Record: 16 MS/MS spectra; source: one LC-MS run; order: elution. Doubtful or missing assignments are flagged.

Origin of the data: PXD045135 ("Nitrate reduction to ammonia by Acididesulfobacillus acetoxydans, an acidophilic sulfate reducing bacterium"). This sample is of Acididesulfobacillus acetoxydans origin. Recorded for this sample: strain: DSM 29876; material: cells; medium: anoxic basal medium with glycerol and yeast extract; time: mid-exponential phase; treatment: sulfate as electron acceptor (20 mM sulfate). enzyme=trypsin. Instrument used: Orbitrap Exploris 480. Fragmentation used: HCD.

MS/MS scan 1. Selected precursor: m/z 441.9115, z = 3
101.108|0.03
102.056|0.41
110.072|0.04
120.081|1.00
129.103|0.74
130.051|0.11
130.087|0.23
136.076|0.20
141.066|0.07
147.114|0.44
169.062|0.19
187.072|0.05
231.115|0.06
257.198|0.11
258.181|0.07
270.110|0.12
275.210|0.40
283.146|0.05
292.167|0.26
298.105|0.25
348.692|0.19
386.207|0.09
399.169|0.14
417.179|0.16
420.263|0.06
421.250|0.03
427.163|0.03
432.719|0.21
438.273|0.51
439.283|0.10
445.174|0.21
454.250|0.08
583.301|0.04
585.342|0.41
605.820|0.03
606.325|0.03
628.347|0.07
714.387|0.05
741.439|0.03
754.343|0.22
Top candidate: LARTEGLEAHAR (0.90)
Precursor error: +5.4 ppm; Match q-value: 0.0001; Measured neutral mass: 1322.713 Da
Explained peaks: 102.056 is imm E; 110.072 is imm H; 283.146 is y5-H2O^2; 348.692 is y6^2; 432.719 is y8-H2O^2; 454.250 is y4; 583.301 is y5; 605.820 is y11^2; 606.325 is y11^2 isotope; 628.347 is b6; 741.439 is b7

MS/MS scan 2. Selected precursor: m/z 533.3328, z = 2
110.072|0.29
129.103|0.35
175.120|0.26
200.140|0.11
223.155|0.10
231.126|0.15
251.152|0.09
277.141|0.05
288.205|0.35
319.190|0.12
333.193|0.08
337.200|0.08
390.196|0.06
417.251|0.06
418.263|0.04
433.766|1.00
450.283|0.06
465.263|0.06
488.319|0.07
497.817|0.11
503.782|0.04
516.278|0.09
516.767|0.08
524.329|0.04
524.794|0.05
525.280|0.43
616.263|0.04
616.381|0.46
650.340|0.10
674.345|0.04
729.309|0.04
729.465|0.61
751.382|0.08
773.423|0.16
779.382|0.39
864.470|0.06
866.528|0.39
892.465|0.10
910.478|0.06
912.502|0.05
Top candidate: AKHIQTVIR (0.99)
Precursor error: +5.2 ppm; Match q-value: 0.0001; Measured neutral mass: 1064.651 Da
Explained peaks: 110.072 is imm H; 175.120 is y1; 200.140 is b2; 223.155 is int(HI-CO); 251.152 is int(HI); 288.205 is y2; 319.190 is b3-H2O; 337.200 is b3; 433.766 is y7^2; 450.283 is b4; 488.319 is y4; 497.817 is y8^2; 524.329 is precursor-H2O^2; 616.381 is y5; 729.465 is y6; 866.528 is y7
Further peaks fit a co-eluting peptide: HRVQEELR [z=2] - 417.251 is y3; 650.340 is b5; 773.423 is y6; 779.382 is b6; 892.465 is b7

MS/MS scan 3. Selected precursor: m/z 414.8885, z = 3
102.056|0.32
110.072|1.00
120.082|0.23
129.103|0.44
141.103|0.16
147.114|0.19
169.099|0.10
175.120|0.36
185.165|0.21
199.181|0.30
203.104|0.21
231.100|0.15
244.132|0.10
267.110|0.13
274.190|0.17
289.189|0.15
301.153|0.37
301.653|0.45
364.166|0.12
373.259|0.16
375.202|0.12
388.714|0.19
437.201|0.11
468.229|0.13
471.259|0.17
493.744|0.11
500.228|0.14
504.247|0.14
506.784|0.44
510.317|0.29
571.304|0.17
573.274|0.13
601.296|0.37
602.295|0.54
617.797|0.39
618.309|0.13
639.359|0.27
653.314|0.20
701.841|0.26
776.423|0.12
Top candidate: TEADVAPLRDR (0.90)
Precursor error: +5.8 ppm; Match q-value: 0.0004; Measured neutral mass: 1241.644 Da
Explained peaks: 102.056 is imm E; 175.120 is y1; 203.104 is a2; 231.100 is b2; 471.259 is y8^2; 506.784 is y9^2; 571.304 is y10^2; 639.359 is y5-NH3

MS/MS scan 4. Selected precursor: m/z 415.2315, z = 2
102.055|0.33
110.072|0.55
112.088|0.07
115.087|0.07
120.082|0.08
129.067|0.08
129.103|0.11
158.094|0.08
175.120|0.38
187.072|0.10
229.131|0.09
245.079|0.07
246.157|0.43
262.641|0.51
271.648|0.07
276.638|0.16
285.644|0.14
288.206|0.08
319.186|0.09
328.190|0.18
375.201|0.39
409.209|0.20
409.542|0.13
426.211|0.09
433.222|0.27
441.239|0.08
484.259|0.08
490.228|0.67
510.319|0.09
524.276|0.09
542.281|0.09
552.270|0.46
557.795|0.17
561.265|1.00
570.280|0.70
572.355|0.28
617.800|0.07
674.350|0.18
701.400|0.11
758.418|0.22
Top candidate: AGEGNILR (0.90)
Precursor error: +3.7 ppm; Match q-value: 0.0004; Measured neutral mass: 828.448 Da
Explained peaks: 102.055 is imm E; 112.088 is imm R-NH3; 129.067 is b2; 158.094 is y1-NH3; 175.120 is y1; 288.206 is y2; 572.355 is y5; 701.400 is y6; 758.418 is y7
Further peaks fit a co-eluting peptide: EFRHLADEAR [z=3] - 246.157 is y2; 375.201 is y3; 433.222 is b3; 490.228 is y4; 561.265 is y5; 570.280 is b4; 674.350 is y6

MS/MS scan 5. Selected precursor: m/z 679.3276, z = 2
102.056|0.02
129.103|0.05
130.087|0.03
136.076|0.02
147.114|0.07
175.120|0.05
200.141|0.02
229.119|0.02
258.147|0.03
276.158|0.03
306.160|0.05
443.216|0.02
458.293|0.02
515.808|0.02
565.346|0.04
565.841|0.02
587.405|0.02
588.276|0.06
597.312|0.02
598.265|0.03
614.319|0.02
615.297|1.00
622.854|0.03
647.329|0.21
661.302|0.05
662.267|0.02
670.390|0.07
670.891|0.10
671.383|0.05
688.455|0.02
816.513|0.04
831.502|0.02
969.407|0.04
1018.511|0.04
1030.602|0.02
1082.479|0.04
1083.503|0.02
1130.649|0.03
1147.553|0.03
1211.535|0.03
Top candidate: SNM[+15.9949]DRVSYLEK (0.90)
Precursor error: +4.6 ppm; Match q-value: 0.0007; Measured neutral mass: 1356.641 Da
Explained peaks: 102.056 is imm E; 129.103 is y1-H2O; 130.087 is y1-NH3; 136.076 is imm Y; 147.114 is y1; 258.147 is y2-H2O; 276.158 is y2; 647.329 is precursor-CH4SO^2; 969.407 is b8; 1082.479 is b9; 1211.535 is b10

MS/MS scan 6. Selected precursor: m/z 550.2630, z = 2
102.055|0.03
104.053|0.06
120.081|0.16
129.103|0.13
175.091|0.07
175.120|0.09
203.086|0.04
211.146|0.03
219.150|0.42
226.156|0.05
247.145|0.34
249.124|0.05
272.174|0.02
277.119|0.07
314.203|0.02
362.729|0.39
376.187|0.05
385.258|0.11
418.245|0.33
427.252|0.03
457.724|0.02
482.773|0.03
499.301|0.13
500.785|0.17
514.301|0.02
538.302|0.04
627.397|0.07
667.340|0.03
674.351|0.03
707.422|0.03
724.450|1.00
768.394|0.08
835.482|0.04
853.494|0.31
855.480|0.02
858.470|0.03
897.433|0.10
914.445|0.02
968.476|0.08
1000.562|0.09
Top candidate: MAETESYLR (0.90)
Precursor error: +9.0 ppm; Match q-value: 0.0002; Measured neutral mass: 1098.511 Da
Explained peaks: 102.055 is imm E; 104.053 is imm M; 175.091 is a2; 175.120 is y1; 203.086 is b2; 376.187 is y6-NH3^2; 538.302 is y4; 667.340 is y5; 768.394 is y6; 897.433 is y7; 968.476 is y8
Further peaks fit a co-eluting peptide: VFEPKNPLR [z=2] - 247.145 is b2; 385.258 is y3; 499.301 is y4; 627.397 is y5; 724.450 is y6; 853.494 is y7; 1000.562 is y8

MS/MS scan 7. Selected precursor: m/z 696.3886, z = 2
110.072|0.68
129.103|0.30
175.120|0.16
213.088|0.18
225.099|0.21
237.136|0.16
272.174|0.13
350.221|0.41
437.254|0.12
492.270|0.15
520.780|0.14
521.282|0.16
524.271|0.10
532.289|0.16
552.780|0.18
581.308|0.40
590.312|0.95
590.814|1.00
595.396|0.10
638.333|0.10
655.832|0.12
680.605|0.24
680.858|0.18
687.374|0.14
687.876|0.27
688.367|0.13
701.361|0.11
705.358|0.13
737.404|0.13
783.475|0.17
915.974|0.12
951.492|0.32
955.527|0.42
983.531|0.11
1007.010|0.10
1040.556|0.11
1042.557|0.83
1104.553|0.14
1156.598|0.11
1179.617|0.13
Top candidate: LVHSGDTSPLLPR (0.99)
Precursor error: +4.2 ppm; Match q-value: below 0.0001; Measured neutral mass: 1390.763 Da
Explained peaks: 110.072 is imm H; 175.120 is y1; 225.099 is int(HS); 237.136 is int(VH); 272.174 is y2; 350.221 is b3; 437.254 is b4; 581.308 is y11-H2O^2; 590.312 is y11^2; 590.814 is y11^2 isotope; 595.396 is y5; 687.876 is precursor-NH3^2; 783.475 is y7; 955.527 is y9; 1042.557 is y10; 1179.617 is y11

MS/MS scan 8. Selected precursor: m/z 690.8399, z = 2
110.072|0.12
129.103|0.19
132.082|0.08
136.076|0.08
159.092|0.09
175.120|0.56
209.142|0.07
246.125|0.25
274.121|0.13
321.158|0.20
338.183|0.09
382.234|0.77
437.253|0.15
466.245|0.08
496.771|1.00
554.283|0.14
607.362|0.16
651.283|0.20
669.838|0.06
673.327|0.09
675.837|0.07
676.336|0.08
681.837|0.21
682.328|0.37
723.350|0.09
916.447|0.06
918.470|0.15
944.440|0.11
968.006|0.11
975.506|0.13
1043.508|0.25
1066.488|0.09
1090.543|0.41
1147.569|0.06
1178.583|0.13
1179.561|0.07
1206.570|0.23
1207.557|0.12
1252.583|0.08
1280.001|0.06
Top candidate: SWDNDRAVVYR (0.99)
Precursor error: +5.1 ppm; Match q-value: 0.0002; Measured neutral mass: 1379.665 Da
Explained peaks: 136.076 is imm Y; 159.092 is imm W; 175.120 is y1; 246.125 is a2; 274.121 is b2; 321.158 is y2-NH3; 338.183 is y2; 382.234 is y6^2; 437.253 is y3; 496.771 is y8^2; 554.283 is y9^2; 607.362 is y5; 681.837 is precursor-H2O^2; 682.328 is precursor-NH3^2; 944.440 is b8; 975.506 is y8-NH3; 1043.508 is b9; 1090.543 is y9-NH3; 1206.570 is b10

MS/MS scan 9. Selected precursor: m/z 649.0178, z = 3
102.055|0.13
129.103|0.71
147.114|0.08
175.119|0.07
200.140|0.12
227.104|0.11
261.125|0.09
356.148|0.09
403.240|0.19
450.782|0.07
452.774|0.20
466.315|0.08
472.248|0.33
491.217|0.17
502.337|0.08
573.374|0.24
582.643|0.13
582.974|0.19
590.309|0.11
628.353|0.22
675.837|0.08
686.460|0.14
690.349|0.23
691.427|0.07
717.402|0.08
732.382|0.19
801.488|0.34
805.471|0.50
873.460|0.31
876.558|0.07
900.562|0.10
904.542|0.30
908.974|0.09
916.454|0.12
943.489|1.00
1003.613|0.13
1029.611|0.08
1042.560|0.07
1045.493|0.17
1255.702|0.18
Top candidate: KAPYTEPEEVDIANKIK (0.99)
Precursor error: +5.7 ppm; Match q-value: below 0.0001; Measured neutral mass: 1944.032 Da
Explained peaks: 102.055 is imm E; 129.103 is y1-H2O; 147.114 is y1; 200.140 is b2; 356.148 is int(EPE); 450.782 is y8^2; 491.217 is int(PYTE); 502.337 is y4; 573.374 is y5; 582.643 is y15^3; 582.974 is y15^3 isotope; 628.353 is y11^2; 686.460 is y6; 690.349 is b6; 801.488 is y7; 873.460 is y15^2; 900.562 is y8; 908.974 is y16^2; 916.454 is b8; 1029.611 is y9; 1045.493 is b9; 1255.702 is y11

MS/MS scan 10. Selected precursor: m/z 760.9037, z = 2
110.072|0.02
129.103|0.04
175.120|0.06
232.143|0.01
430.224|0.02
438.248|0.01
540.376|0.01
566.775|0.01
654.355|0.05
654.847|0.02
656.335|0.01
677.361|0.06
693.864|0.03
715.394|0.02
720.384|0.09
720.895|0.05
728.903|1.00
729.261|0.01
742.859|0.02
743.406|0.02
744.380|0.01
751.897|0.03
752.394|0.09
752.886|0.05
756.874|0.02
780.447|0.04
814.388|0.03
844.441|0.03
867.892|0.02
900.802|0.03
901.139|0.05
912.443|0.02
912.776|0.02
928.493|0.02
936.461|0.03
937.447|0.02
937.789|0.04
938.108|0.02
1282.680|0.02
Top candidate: RNLALM[+15.9949]EPYLER (0.90)
Precursor error: +7.3 ppm; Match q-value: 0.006; Measured neutral mass: 1519.793 Da
Explained peaks: 175.120 is y1; 438.248 is b4-NH3; 677.361 is y5; 715.394 is b6; 728.903 is precursor-CH4SO^2; 751.897 is precursor-H2O^2; 752.394 is precursor-NH3^2; 844.441 is b7; 1282.680 is b11-CH4SO

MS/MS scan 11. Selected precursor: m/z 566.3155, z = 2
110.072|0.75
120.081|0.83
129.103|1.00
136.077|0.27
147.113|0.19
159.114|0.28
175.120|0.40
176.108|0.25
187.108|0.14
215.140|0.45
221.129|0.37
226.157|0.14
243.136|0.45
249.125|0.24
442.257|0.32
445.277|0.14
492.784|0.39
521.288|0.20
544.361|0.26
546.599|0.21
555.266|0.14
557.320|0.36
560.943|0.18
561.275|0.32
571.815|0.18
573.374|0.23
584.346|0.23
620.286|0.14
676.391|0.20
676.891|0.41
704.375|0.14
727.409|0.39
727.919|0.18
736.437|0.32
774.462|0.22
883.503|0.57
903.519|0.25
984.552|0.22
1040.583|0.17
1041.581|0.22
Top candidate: FTFYKGLGAK (0.99)
Precursor error: +3.5 ppm; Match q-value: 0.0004; Measured neutral mass: 1130.616 Da
Explained peaks: 120.081 is imm F; 129.103 is y1-H2O; 136.077 is imm Y; 147.113 is y1; 221.129 is a2; 249.125 is b2; 442.257 is y8^2; 445.277 is y5; 492.784 is y9^2; 573.374 is y6; 736.437 is y7; 883.503 is y8; 984.552 is y9

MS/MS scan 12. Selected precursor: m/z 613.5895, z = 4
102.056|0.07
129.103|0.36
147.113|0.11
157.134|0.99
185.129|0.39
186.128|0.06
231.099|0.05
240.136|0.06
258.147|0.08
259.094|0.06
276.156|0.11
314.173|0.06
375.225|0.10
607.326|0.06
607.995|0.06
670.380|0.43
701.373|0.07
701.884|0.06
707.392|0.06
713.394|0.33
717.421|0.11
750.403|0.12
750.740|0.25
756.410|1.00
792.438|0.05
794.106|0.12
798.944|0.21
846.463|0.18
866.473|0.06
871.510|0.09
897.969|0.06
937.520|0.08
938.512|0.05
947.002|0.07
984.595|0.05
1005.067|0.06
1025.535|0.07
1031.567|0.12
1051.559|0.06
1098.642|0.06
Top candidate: ALEEPLRQIANNAGKEGSVVVEK (0.99)
Precursor error: +6.5 ppm; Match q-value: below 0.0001; Measured neutral mass: 2450.329 Da
Explained peaks: 102.056 is imm E; 129.103 is y1-H2O; 147.113 is y1; 157.134 is a2; 185.129 is b2; 231.099 is int(EE-CO); 258.147 is y2-H2O; 259.094 is int(EE); 276.156 is y2; 314.173 is b3; 375.225 is y3; 670.380 is y19^3; 701.373 is y14^2; 701.884 is b13-H2O^2; 713.394 is y20^3; 717.421 is y7; 756.410 is y21^3; 794.106 is y22^3; 846.463 is y8; 937.520 is b8; 1005.067 is y19^2

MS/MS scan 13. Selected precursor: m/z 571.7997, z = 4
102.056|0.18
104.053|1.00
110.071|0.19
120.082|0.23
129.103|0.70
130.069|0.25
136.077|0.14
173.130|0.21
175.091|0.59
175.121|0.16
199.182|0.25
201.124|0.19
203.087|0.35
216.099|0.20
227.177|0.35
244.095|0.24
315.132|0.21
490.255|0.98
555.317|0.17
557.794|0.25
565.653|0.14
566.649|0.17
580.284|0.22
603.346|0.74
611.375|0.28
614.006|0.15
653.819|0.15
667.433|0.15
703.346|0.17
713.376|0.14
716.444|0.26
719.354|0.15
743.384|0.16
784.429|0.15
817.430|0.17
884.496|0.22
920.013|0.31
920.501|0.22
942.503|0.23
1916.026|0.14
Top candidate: MANEATDAHAKVSELISKAGGIA (0.60)
Measured neutral mass: 2283.170 Da
Explained peaks: 102.056 is imm E; 104.053 is imm M; 110.071 is imm H; 175.091 is a2; 203.087 is b2; 315.132 is int(ANE); 603.346 is y7; 716.444 is y8; 884.496 is y18^2; 920.013 is y19^2

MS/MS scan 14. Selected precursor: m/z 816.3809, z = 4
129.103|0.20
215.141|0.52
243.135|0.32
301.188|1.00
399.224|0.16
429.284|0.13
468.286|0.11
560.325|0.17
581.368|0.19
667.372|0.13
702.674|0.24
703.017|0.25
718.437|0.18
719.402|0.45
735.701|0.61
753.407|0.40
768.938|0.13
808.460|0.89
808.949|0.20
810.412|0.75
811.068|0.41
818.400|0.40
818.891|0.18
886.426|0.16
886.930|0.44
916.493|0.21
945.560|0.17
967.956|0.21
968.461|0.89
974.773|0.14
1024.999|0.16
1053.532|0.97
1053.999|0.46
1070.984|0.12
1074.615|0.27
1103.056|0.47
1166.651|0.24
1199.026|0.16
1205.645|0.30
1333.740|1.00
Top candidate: ELVTWTHPANDEDTQMM[+15.9949]AEDNLRMSLAK (0.25); else ELVTWTHPANDEDTQM[+15.9949]MAEDNLRMSLAK (0.20); else ELVTWTHPANDEDTQMMAEDNLRM[+15.9949]SLAK (0.15)
The site of the modification is ambiguous.
Measured neutral mass: 3261.494 Da
Explained peaks, taking the likeliest candidate: 129.103 is y1-H2O; 215.141 is a2; 243.135 is b2; 818.400 is y14-H2O^2; 818.891 is y14-NH3^2

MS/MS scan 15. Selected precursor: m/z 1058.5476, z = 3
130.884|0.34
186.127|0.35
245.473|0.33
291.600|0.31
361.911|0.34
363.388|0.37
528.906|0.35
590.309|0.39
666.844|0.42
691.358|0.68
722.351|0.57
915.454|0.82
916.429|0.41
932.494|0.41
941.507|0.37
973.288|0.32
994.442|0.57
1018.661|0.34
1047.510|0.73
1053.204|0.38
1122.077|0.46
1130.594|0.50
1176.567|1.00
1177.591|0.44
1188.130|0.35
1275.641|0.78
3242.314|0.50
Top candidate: GKVGEISEDPSTKDLTLQVEDQLTGNIMR (0.90)
Precursor error: +9.1 ppm; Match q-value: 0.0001; Measured neutral mass: 3172.621 Da
Explained peaks: 186.127 is b2; 590.309 is y5; 691.358 is y6; 722.351 is b14^2; 915.454 is b9; 932.494 is y8; 1047.510 is y9; 1176.567 is y10; 1275.641 is y11

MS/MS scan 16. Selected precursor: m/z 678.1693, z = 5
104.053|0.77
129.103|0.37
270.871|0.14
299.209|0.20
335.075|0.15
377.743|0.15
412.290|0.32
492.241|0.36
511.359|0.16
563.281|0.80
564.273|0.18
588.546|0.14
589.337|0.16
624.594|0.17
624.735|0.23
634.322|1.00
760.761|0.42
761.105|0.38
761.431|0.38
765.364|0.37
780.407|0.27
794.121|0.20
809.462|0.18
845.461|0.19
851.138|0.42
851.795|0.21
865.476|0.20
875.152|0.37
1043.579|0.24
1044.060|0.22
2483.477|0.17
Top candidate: IGKIVVAYDKTGKPITTHDLEVDGAMAAWMR (0.90)
Precursor error: +16.9 ppm; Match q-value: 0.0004; Measured neutral mass: 3385.810 Da
Explained peaks: 104.053 is imm M; 299.209 is b3; 412.290 is b4; 492.241 is y3; 511.359 is b5; 563.281 is y4; 634.322 is y5; 760.761 is b21^3; 765.364 is y6; 851.138 is b24^3